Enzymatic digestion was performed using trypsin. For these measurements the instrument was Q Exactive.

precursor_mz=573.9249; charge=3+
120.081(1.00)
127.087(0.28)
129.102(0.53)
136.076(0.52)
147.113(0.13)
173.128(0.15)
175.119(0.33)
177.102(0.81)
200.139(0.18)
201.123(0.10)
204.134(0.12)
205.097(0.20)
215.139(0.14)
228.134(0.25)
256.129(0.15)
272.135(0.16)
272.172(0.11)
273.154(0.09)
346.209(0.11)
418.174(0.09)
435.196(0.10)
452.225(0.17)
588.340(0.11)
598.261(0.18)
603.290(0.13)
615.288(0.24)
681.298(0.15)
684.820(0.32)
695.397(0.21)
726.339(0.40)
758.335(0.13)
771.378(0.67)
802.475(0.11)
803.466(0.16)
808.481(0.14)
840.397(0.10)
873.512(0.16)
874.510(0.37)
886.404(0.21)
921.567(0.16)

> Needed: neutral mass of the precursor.
1718.753 Da, where the mass equals 3 times (m/z − 1.00728).

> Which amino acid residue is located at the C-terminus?
R, arginine.

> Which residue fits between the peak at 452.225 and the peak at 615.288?
The separation is 163.063, consistent with tyrosine (Y) at residue mass 163.063.

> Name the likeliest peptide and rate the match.
GFM[+15.9949]YYRN[+0.9840]GVYYNR
Estimated confidence: firm, 98%

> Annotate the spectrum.
175.12: y1, 452.23: y3, 615.29: y4, 771.38: y6, 886.40: y7, 603.29: y9(2+), 684.82: y10(2+), 758.34: y11(2+), 205.10: b2, 272.14: y2-NH3, 435.20: y3-NH3, 598.26: y4-NH3, 726.34: y11-CH4SO(2+), 177.10: a2, 120.08: imm F, 136.08: imm Y

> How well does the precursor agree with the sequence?
The m/z should be 573.9243 in theory, so the error is +1.0 ppm.

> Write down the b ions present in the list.
b2.

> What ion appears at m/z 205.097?
m/z 205.097 represents b2, namely the first 2 residues (GF), charge 1+.